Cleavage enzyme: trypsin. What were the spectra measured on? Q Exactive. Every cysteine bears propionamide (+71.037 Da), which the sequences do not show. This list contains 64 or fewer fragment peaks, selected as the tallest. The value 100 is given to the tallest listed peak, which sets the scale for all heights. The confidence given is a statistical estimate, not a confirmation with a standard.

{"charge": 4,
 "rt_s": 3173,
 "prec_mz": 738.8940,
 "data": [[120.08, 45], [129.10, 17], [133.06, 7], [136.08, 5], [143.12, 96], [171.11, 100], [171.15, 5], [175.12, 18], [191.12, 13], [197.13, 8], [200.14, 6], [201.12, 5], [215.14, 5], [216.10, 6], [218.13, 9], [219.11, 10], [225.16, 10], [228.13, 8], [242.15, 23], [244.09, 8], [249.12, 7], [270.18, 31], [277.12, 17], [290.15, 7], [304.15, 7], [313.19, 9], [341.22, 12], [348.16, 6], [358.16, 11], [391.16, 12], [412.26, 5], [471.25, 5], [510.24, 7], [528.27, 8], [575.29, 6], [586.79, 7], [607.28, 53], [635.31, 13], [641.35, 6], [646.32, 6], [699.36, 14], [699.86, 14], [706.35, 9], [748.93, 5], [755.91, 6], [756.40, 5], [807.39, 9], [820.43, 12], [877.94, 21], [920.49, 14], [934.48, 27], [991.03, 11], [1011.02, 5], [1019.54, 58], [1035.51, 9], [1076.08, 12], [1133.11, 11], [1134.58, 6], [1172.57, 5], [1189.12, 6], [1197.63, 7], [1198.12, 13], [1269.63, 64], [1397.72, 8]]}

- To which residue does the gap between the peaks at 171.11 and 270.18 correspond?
  With a residue mass of 99.07, valine (V) matches the gap of 99.07.

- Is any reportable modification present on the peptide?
  No, nothing to report.

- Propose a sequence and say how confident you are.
  AVVAAFENLGLLDEIKPHDLTVPYGDR
Confidence: 0.85
Not ruled out: AVVAAFDQLGLLDEIKPHDLTVPYGDR (prob. 0.15)

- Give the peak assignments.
  175.12 [y1] | 607.28 [y5] | 304.15 [y5++] | 706.35 [y6] | 807.39 [y7] | 920.49 [y8] | 1035.51 [y9] | 1172.57 [y10] | 586.79 [y10++] | 1269.63 [y11] | 635.31 [y11++] | 1397.72 [y12] | 699.36 [y12++] | 755.91 [y13++] | 820.43 [y14++] | 877.94 [y15++] | 934.48 [y16++] | 991.03 [y17++] | 1019.54 [y18++] | 1076.08 [y19++] | 1133.11 [y20++] | 1197.63 [y21++] | 171.11 [b2] | 270.18 [b3] | 341.22 [b4] | 412.26 [b5] | 1011.02 [y18-NH3++] | 143.12 [a2] | 191.12 [int AF-CO] | 197.13 [int VP] | 200.14 [int NL-CO] | 201.12 [int TV] | 215.14 [int LT] | 216.10 [int EN-CO] | 219.11 [int AF] | 228.13 [int NL] | 242.15 [int VAA] | 244.09 [int EN] | 249.12 [int FE-CO] | 277.12 [int FE] | 290.15 [int AAF] | 348.16 [int AFE] | 358.16 [int LDE] | 391.16 [int FEN] | 471.25 [int LLDE] | 120.08 [imm. F] | 136.08 [imm. Y] | 699.86 [y12++ isotope] | 1198.12 [y21++ isotope]

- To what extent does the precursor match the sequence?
  The m/z should be 738.8921 in theory, so the error is +2.6 ppm.